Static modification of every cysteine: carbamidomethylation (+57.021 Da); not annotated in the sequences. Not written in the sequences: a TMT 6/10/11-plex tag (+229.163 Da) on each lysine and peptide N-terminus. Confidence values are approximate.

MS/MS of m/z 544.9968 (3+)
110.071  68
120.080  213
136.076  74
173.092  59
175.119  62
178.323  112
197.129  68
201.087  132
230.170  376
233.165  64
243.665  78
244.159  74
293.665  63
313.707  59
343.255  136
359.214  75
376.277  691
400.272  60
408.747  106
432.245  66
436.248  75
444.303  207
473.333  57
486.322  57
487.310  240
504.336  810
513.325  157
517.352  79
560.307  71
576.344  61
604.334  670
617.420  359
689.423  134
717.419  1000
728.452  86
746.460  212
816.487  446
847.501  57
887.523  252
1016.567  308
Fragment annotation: 376.28: y1; 504.34: y2; 617.42: y3; 746.46: y4; 343.26: b1; 444.30: b2; 604.33: b3; 717.42: b4; 816.49: b5; 887.52: b6; 1016.57: b7; 486.32: y2-H2O; 487.31: y2-NH3; 244.16: y2-NH3²⁺; 728.45: y4-H2O; 576.34: a3; 689.42: a4; 173.09: AE-CO internal; 201.09: AE internal; 230.17: intact tag
Candidates:
- LTCLVAELQK: near certain, 99%
Modified residues: only the fixed ones
Intensity explained: 79%
Bonds covered: 9 of 9
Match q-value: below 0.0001

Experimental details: The material is from Homo sapiens. The sample: material: cultured cells. Proteins were digested with trypsin. MS instrument: Orbitrap Fusion Lumos | fragmentation: HCD.